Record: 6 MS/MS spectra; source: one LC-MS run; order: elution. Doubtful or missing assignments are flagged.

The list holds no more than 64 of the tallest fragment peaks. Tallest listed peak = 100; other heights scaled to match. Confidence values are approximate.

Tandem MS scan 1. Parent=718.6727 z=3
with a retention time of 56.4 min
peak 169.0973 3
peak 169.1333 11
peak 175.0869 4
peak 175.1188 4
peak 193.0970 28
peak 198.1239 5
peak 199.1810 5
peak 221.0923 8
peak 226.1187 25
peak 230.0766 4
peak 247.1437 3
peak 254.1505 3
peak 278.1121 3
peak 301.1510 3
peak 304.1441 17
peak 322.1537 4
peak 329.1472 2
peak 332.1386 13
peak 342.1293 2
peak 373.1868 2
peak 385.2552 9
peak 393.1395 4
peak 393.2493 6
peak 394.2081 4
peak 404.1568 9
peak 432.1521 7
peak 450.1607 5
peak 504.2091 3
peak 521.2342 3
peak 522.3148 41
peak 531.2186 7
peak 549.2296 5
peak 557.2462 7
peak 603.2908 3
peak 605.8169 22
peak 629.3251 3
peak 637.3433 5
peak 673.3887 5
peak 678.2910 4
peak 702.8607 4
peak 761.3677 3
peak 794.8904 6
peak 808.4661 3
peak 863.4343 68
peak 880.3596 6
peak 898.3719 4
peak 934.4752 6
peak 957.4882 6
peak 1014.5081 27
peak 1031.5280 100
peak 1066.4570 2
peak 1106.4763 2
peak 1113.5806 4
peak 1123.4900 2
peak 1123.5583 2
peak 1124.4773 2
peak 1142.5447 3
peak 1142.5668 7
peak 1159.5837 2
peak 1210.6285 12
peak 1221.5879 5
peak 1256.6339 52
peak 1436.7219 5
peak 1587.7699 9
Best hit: GYGGDVW[+15.9949]FPQPAPEDHPLR - fair, 75%
What each peak is:
| m/z | ion |
|---|---|
| 1031.5280 | y(9) |
| 863.4343 | y(7) |
| 1256.6339 | y(11) |
| 522.3148 | y(4) |
| 193.0970 | a(2) |
| 1014.5081 | y(9)-NH3 |
| 226.1187 | internal-PQ |
| 1587.7699 | y(13)-H2O |
| 385.2552 | y(3) |
| 221.0923 | b(2) |
| 432.1521 | b(5)-H2O |
| 1142.5668 | y(10)-NH3 |
| 531.2186 | b(6)-H2O |
| 880.3596 | b(8)-H2O |
| 794.8904 | y(13)-NH3 2+ |
| 934.4752 | y(8) |
| 637.3433 | y(5) |
| 198.1239 | internal-PQ-CO |
| 549.2296 | b(6) |
| 450.1607 | b(5) |
| 175.1188 | y(1) |
| 393.1395 | internal-YGGD |
| 898.3719 | b(8) |
| 230.0766 | internal-GGD |
| 394.2081 | internal-PQPA |
| 521.2342 | a(6) |
| 278.1121 | b(3) |
| 169.0973 | internal-PA |
| 1159.5837 | y(10) |
| 1123.4900 | b(10) |
| 373.1868 | internal-FPQ |
| 342.1293 | internal-PED |
| 329.1472 | internal-GGDV |

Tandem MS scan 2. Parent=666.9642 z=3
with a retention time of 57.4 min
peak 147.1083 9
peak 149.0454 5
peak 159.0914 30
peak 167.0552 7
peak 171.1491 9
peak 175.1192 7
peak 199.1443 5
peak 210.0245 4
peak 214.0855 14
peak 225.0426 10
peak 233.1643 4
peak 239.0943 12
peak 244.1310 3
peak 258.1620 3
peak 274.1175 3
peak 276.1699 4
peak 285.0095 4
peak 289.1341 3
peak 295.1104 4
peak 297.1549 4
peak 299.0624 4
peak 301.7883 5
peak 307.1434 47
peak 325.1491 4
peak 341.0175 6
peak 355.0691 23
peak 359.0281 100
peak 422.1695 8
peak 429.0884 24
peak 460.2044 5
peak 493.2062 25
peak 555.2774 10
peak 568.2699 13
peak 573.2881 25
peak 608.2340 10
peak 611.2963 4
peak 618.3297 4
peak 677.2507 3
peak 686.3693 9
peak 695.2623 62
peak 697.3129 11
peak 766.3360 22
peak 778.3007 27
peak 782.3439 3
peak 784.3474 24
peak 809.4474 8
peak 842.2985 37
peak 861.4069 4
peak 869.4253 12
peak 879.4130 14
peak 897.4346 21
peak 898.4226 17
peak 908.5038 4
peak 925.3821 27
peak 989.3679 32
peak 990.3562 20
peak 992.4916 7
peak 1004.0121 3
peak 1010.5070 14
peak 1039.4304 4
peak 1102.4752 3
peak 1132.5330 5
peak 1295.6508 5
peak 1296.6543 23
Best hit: AN[-17.0265]GVKDESILFM[+15.9949]SDADC[+57.0215]K - fair, 70%
What each peak is:
| m/z | ion |
|---|---|
| 695.2623 | y(6) |
| 307.1434 | y(2) |
| 842.2985 | y(7) |
| 989.3679 | y(8) |
| 778.3007 | y(7)-CH4SO |
| 493.2062 | y(4) |
| 784.3474 | b(8) |
| 766.3360 | b(8)-H2O |
| 897.4346 | b(9) |
| 1010.5070 | b(10) |
| 879.4130 | b(9)-H2O |
| 568.2699 | b(6) |
| 697.3129 | b(7) |
| 608.2340 | y(5) |
| 422.1695 | y(3) |
| 992.4916 | b(10)-H2O |
| 460.2044 | internal-KDES |
| 295.1104 | internal-FM[+15.9949] |
| 325.1491 | b(4) |
| 297.1549 | a(4) |
| 677.2507 | y(6)-H2O |
| 289.1341 | y(2)-H2O |
| 244.1310 | internal-KD |

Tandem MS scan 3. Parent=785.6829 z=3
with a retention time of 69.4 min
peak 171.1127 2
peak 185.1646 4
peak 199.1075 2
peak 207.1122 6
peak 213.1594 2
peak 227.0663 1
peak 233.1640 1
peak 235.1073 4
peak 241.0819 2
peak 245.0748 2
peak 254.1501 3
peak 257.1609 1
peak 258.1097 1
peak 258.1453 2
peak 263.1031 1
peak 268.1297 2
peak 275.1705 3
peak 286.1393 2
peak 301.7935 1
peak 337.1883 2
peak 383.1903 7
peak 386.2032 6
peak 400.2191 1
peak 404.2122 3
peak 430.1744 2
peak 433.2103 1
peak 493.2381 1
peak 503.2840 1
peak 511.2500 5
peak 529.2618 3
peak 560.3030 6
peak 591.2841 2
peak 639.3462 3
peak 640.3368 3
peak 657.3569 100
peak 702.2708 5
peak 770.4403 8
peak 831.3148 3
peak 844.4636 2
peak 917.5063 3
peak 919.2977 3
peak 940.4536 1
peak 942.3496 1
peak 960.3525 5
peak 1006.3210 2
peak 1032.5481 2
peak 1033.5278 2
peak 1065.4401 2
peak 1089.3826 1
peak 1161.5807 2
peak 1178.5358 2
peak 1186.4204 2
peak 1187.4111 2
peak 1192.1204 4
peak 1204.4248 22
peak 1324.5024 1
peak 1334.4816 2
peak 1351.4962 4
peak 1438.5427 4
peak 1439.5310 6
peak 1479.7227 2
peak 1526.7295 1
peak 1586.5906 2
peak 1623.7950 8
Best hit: AYPTSFN[-17.0265]GDEEEDFIPGVEQK - fair, 65%
What each peak is:
| m/z | ion |
|---|---|
| 657.3569 | y(6) |
| 770.4403 | y(7) |
| 383.1903 | internal-PGVE |
| 386.2032 | y(3)-H2O |
| 560.3030 | y(5) |
| 207.1122 | a(2) |
| 511.2500 | internal-PGVEQ |
| 235.1073 | b(2) |
| 1438.5427 | b(13) |
| 254.1501 | internal-PGV |
| 404.2122 | y(3) |
| 639.3462 | y(6)-H2O |
| 275.1705 | y(2) |
| 640.3368 | y(6)-NH3 |
| 917.5063 | y(8) |
| 258.1453 | y(2)-NH3 |
| 199.1075 | internal-PT |
| 1032.5481 | y(9) |
| 245.0748 | internal-DE |
| 1161.5807 | y(10) |
| 286.1393 | internal-PTS |
| 268.1297 | internal-PTS-H2O |
| 171.1127 | internal-PT-CO |
| 263.1031 | internal-DF |
| 503.2840 | y(4) |
| 433.2103 | b(4) |
| 257.1609 | y(2)-H2O |
| 227.0663 | internal-DE-H2O |
| 258.1097 | internal-EQ |

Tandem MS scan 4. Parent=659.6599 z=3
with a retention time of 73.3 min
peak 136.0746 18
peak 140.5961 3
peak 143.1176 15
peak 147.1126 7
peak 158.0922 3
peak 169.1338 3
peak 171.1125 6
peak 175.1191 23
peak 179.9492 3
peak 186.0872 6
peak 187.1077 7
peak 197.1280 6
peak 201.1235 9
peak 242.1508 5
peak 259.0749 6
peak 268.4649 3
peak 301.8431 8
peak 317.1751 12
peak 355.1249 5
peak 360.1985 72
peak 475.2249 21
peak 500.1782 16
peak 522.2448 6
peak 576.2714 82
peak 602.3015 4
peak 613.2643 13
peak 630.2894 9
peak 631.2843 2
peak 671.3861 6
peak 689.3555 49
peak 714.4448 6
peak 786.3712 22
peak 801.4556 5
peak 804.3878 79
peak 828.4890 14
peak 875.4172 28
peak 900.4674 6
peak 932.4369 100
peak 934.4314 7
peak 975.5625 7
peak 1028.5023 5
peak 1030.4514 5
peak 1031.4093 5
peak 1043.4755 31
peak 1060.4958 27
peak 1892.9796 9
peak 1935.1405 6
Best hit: QN[+0.9840]GFSLVGIQGADITDGQR - good, 85%
What each peak is:
| m/z | ion |
|---|---|
| 932.4369 | y(9) |
| 576.2714 | y(5) |
| 804.3878 | b(8) |
| 360.1985 | y(3) |
| 689.3555 | y(6) |
| 1043.4755 | y(10)-NH3 |
| 875.4172 | y(8) |
| 1060.4958 | y(10) |
| 175.1191 | y(1) |
| 786.3712 | b(8)-H2O |
| 475.2249 | y(4) |
| 143.1176 | internal-GI-CO |
| 201.1235 | internal-SL |
| 630.2894 | b(6)-H2O |
| 522.2448 | y(10)-NH3 2+ |
| 171.1125 | internal-GI |
| 186.0872 | internal-QG |
| 242.1508 | internal-IQ |
| 1028.5023 | b(10)-NH3 |
| 158.0922 | y(1)-NH3 |

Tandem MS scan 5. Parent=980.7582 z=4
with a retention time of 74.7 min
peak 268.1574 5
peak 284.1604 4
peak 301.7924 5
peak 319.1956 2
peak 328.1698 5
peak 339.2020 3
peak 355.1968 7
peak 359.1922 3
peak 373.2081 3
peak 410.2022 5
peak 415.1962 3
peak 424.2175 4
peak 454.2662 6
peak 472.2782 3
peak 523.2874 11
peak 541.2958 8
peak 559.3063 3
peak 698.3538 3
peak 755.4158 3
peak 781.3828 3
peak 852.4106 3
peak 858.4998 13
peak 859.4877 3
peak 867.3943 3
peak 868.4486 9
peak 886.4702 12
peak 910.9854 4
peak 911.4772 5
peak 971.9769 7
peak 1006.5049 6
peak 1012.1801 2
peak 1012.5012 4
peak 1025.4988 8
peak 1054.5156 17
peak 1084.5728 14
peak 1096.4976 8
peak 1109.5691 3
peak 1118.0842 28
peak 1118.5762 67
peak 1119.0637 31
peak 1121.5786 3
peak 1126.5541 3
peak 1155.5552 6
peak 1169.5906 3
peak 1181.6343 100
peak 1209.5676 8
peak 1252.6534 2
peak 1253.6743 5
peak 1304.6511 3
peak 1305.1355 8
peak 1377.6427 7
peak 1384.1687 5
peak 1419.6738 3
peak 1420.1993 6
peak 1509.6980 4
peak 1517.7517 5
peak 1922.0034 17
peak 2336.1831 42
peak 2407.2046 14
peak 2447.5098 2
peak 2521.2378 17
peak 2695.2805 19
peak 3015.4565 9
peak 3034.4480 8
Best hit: VSATLSPVMPVAASSNATPSETPSRDIAPPEPLSLEATK isolated at M+1 - fair, 65%; alternatively VSATLSPVMPVAASSN[+0.9840]ATPSETPSRDIAPPEPLSLEATK - speculative, 25%
The extra dalton could be deamidation or an isotope peak.
What each peak is for the first candidate:
| m/z | ion |
|---|---|
| 1181.6343 | y(11) |
| 1118.5762 | y(21) 2+ isotope |
| 2336.1831 | y(22) |
| 1118.0842 | y(21) 2+ |
| 2695.2805 | y(26) |
| 2521.2378 | y(24) |
| 1922.0034 | y(18) |
| 1084.5728 | y(10) |
| 2407.2046 | y(23) |
| 858.4998 | y(8) |
| 886.4702 | b(9) |
| 3015.4565 | y(30)-H2O |
| 868.4486 | b(9)-H2O |
| 541.2958 | b(6)-H2O |
| 454.2662 | b(5)-H2O |
| 328.1698 | internal-PVM |
| 284.1604 | internal-SPV |
| 910.9854 | y(17) 2+ |
| 339.2020 | internal-PVAA |
| 755.4158 | b(8) |
| 1304.6511 | y(25) 2+ |
| 359.1922 | b(4) |
| 559.3063 | b(6) |
| 1109.5691 | y(21)-NH3 2+ |
| 415.1962 | internal-SPVM |
| 373.2081 | internal-SATL |
| 472.2782 | b(5) |
| 319.1956 | y(3) |
| 1252.6534 | y(12) |

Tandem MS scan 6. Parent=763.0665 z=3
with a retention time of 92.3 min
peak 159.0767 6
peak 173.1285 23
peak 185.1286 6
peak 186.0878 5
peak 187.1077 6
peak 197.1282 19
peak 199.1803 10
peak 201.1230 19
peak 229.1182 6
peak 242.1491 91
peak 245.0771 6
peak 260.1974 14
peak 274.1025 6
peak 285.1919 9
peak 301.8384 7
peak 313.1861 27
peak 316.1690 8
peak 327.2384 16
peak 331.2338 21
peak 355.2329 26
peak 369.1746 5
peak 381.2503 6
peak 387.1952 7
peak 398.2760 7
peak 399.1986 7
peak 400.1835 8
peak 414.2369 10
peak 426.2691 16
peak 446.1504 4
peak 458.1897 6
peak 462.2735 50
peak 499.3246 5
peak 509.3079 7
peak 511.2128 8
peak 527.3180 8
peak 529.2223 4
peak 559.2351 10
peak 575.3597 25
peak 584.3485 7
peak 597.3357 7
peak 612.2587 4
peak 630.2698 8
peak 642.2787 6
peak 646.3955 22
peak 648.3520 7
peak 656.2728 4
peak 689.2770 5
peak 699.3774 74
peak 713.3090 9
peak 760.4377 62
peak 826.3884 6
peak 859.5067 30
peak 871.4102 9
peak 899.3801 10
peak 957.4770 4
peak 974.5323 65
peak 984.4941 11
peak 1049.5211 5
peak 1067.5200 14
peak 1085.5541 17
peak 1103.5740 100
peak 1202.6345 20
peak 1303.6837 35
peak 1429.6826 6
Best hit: GALIATGDN[+0.9840]GITVEDVNAIMAIK - good, 95%
What each peak is:
| m/z | ion |
|---|---|
| 1103.5740 | y(10) |
| 242.1491 | b(3) |
| 699.3774 | b(8) |
| 974.5323 | y(9) |
| 760.4377 | y(7) |
| 462.2735 | y(4) |
| 1303.6837 | y(12) |
| 859.5067 | y(8) |
| 355.2329 | b(4) |
| 575.3597 | y(5) |
| 173.1285 | internal-TV-CO |
| 646.3955 | y(6) |
| 331.2338 | y(3) |
| 1202.6345 | y(11) |
| 201.1230 | internal-TV |
| 1085.5541 | b(12) |
| 426.2691 | b(5) |
| 327.2384 | a(4) |
| 1067.5200 | b(12)-H2O |
| 260.1974 | y(2) |
| 984.4941 | b(11) |
| 871.4102 | b(10) |
| 527.3180 | b(6) |
| 400.1835 | internal-DVNA |
| 316.1690 | internal-AIM |
| 398.2760 | a(5) |
| 509.3079 | b(6)-H2O |
| 584.3485 | b(7) |
| 245.0771 | internal-ED |
| 185.1286 | internal-AL |
| 458.1897 | internal-EDVN |
| 229.1182 | internal-VE |
| 159.0767 | internal-TG |
| 274.1025 | internal-TGD |
| 186.0878 | internal-NA |
| 499.3246 | a(6) |

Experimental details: Species sampled: Sordaria macrospora. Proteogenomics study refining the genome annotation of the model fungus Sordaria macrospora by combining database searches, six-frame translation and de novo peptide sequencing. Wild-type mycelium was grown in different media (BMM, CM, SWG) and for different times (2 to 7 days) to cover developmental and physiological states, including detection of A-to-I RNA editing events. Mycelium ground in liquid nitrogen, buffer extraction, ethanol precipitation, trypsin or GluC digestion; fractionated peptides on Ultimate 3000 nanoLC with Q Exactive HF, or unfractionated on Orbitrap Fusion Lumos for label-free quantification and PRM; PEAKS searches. Conditions of this sample: strain: R19027 (wild type); genotype: wild type; genome: PRJNA391581; material: mycelium; time: 7 days; medium: BMM liquid medium; method: trypsin digestion, pH 8. Digestion enzyme: trypsin.